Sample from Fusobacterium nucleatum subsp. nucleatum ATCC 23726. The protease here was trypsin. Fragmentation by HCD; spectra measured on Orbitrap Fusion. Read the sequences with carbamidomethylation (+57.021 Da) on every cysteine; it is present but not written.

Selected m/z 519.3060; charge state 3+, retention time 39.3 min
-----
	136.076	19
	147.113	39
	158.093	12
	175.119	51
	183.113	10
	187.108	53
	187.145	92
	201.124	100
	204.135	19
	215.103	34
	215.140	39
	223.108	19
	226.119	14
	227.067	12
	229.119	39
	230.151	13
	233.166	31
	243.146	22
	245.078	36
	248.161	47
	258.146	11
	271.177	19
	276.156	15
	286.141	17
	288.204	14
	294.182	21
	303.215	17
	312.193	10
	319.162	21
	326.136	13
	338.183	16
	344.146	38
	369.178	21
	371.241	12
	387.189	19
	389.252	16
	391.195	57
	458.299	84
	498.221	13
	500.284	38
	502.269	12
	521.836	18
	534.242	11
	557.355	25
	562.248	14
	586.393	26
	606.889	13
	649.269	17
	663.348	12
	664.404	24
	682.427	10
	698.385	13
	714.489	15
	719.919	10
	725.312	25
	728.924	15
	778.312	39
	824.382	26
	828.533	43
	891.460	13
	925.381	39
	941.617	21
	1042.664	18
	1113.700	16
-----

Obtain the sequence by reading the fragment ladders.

Precursor (3+) at m/z 519.3060: neutral mass 1554.896 Da.

We read the y series from the C-terminus, starting from water plus a proton (19.018):
y1 147.113: +128.095 = K
y2 248.161: +101.048 = T
y4 458.299: +210.138 = perhaps L/I + P (order unknown)
y5 586.393: +128.094 = K
y6 714.489: +128.096 = K
y7 828.533: +114.044 = N
y8 941.617: +113.084 = L/I
y9 1042.664: +101.047 = T
y10 1113.700: +71.036 = A
Delta (MH+ - last y): 442.20 = residues not identified by this step

b-ion ladder, read starting at the N-terminus, from a single proton (1.007):
b2 229.119: +228.112 = perhaps D + L/I, or E + V, or M + P (order unknown)
b3 344.146: +115.027 = D

Between the cleavages of b 344.146 and y 1113.700, by the precursor mass: 99.06 = V

That gives {228.112}DVATLNKK{210.138}TK; these steps do not settle the rest. L stands for leucine or isoleucine, which have the same mass.

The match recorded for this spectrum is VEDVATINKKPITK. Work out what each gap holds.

VE weighs 228.111, for the gap of 228.112.
PI weighs 210.137, for the gap of 210.138.
Peptide mass: 1554.898 Da (calculated).

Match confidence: 0.99
Identified fragments: y_1 = 147.113, a_2 = 201.124, b_2 = 229.119, y_2-H2O = 230.151, y_2 = 248.161, internal DVA = 286.141, internal PIT-H2O = 294.182, internal PIT = 312.193, b_3-H2O = 326.136, b_3 = 344.146, internal NKK = 371.241, internal DVAT = 387.189, y_4 = 458.299, y_9^2 = 521.836, y_10^2 = 557.355, y_5 = 586.393, y_11^2 = 606.889, y_12^2 = 664.404, y_6 = 714.489, y_13-H2O^2 = 719.919, y_13^2 = 728.924, y_7 = 828.533, y_8 = 941.617, y_9 = 1042.664, y_10 = 1113.700